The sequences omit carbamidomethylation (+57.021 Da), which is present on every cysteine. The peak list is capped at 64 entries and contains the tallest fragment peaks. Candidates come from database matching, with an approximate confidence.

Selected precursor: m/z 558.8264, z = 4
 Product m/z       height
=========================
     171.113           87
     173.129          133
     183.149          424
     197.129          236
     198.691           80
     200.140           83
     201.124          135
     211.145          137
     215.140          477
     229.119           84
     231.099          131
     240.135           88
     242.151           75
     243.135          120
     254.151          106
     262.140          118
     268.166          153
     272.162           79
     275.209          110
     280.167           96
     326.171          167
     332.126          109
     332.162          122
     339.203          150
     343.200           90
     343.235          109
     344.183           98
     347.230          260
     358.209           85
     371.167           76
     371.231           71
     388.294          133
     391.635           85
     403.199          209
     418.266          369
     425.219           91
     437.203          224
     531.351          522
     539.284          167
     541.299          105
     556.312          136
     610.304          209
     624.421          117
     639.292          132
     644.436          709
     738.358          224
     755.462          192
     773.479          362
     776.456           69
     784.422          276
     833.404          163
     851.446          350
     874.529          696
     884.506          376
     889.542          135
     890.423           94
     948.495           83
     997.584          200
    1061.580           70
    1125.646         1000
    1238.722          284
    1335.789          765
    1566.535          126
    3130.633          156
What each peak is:
mz,ion
275.209,y2
388.294,y3
624.421,y5
755.462,y6
884.506,y7
997.584,y8
1125.646,y10
1335.789,y12
201.124,b2
371.231,b4
556.312,b6
784.422,b8
240.135,b3-H2O
539.284,b6-NH3
173.129,a2
343.235,a4
242.151,internal GIA
254.151,internal TGI-H2O
268.166,internal PLG
272.162,internal TGI
326.171,internal DLP
339.203,internal PLGA
343.200,internal TGIA
Likeliest peptide: VTGIANLDLPLGAIEMHVIKK, near certain
Elemental formula: C101H174N26O28S
Precursor mass error: +2.4 ppm
Share of listed intensity explained: 37%
Bonds covered: 12 of 20
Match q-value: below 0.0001
Neutral mass: 2231.276 Da

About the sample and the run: Conditions of this sample: organism: Treponema phagedenis; material: cell pellet. Protease for the digest: trypsin. Instrument for these spectra: Q Exactive.